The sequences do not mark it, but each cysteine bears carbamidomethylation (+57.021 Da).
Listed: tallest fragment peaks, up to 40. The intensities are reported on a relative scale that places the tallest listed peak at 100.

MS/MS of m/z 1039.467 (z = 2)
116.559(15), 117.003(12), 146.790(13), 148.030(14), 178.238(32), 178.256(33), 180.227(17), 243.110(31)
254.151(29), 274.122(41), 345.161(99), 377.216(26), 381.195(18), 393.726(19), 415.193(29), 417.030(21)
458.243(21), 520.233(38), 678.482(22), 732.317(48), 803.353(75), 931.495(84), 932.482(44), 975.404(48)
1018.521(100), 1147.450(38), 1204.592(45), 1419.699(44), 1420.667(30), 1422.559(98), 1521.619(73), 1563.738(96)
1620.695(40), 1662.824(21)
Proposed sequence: LCAIVVSSTGDGDAPDNCAR (99%)
Elemental formula: C82H136N26O33S2 | Share of listed intensity explained: 50% | Backbone bonds with an ion: 10 of 19 | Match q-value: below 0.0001 | Source protein: Methionine synthase reductase (mtrr-1, Q17574) | Neutral mass: 2076.919 Da | Residues whose order the peaks leave open: L1-C2, S7-T9, G10-D11, G12-D13, P15-D16, N17-R20
Fragment annotation: b2+ = 274.122 | b3+ = 345.161 | b4+ = 458.243 | y4+ = 520.233 | y6+ = 732.317 | y7+ = 803.353 | b9+ = 931.495 | y9+ = 975.404 | y11+ = 1147.450 | y14+ = 1422.559 | y15+ = 1521.619 | y16+ = 1620.695
Likely also present: ATNQVGSSQWSPEQSITTR (2+, m/z 1039.00): y3+ = 377.216 | b4+ = 415.193 | y9+ = 1018.521 | y12+ = 1419.699 | y14+ = 1563.738 | y15+ = 1662.824

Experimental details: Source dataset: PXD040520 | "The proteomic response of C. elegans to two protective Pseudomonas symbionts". Organism of origin: Caenorhabditis elegans. Experimental condition: material: whole body; genotype: wild type; treatment: Escherichia coli OP50 (control); time: 12 h post L4 (young adult); medium: peptone-free medium plates. Cleavage enzyme: trypsin. MS/MS on Orbitrap Fusion Lumos, fragmentation by HCD.